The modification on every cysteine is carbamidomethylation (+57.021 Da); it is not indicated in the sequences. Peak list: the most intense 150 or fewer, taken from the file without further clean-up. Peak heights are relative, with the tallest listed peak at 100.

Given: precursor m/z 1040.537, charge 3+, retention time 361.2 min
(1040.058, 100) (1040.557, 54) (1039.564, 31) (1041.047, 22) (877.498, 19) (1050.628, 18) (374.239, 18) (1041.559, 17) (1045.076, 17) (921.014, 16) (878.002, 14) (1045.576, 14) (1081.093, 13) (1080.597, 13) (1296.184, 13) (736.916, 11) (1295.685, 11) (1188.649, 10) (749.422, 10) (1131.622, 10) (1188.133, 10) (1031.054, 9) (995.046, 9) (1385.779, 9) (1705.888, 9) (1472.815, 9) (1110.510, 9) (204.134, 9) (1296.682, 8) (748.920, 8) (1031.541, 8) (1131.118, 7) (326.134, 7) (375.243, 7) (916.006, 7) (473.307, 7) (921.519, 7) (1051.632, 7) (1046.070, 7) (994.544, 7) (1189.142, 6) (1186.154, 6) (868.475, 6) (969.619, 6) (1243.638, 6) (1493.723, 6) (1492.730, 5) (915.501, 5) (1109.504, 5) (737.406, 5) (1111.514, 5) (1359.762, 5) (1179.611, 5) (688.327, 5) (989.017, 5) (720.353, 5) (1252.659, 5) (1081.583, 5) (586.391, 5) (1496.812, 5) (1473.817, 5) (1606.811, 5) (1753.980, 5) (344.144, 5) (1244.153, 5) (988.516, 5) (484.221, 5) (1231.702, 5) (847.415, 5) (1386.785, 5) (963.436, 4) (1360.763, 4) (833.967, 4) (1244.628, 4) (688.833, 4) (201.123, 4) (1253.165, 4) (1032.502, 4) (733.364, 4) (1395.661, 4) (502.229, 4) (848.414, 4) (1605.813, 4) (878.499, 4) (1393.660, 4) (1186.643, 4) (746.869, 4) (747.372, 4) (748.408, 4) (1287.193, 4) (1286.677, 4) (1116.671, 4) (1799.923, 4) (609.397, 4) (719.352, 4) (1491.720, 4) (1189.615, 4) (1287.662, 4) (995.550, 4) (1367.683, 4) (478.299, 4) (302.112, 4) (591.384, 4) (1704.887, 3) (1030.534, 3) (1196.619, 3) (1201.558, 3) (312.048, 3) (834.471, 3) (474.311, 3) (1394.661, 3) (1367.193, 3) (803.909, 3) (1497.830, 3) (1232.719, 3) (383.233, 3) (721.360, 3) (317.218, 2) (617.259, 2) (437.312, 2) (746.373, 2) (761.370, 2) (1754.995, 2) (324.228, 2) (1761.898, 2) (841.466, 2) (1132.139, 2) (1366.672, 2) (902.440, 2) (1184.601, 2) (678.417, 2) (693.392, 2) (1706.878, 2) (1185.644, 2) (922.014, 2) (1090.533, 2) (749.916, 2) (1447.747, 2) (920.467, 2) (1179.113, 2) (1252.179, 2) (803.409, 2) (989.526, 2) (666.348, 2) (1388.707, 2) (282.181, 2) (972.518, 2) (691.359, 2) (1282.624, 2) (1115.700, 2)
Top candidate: EVDWSQNTATFSPAISPTHPGEGLVLRPL
Assignment confidence: 0.90
Modified residues: none
Chemical formula: C140H215N37O44
Calculated mass: 3118.5724 Da
Cleavages seen: 13 of 28
Interpreted peaks: 1050.63 is y10 | 1385.78 is y13 +PTH | 693.39 is y13 2+ | 1472.82 is y14 +S | 736.92 is y14 2+ | 1753.98 is y17 +PAI | 877.50 is y17 2+ | 921.01 is y18 2+ +S | 994.54 is y19 2+ +F | 1045.08 is y20 2+ +T | 1080.60 is y21 2+ +A | 1131.12 is y22 2+ +T | 1188.13 is y23 2+ +N | 1252.18 is y24 2+ +Q | 1295.69 is y25 2+ +S | 1388.71 is y26 2+ +W | 344.14 is b3 +EVD | 617.26 is b5 +WS | 1179.11 is y23-H2O 2+ | 1179.61 is y23-NH3 2+ | 1243.64 is y24-NH3 2+ | 1286.68 is y25-H2O 2+ | 326.13 is b3-H2O | 201.12 is a2 | 282.18 is int PAI | 878.00 is y17 2+ isotope | 878.50 is y17 2+ 2nd isotope | 921.52 is y18 2+ isotope | 922.01 is y18 2+ 2nd isotope | 995.05 is y19 2+ isotope | 995.55 is y19 2+ 2nd isotope | 1045.58 is y20 2+ isotope | 1046.07 is y20 2+ 2nd isotope | 1051.63 is y10 isotope | 1081.09 is y21 2+ isotope | 1131.62 is y22 2+ isotope | 1296.18 is y25 2+ isotope | 1296.68 is y25 2+ 2nd isotope | 1386.79 is y13 isotope | 1473.82 is y14 isotope | 1755.00 is y17 isotope

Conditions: Sampled organism(s): Homo sapiens. Fragment ions were generated by HCD.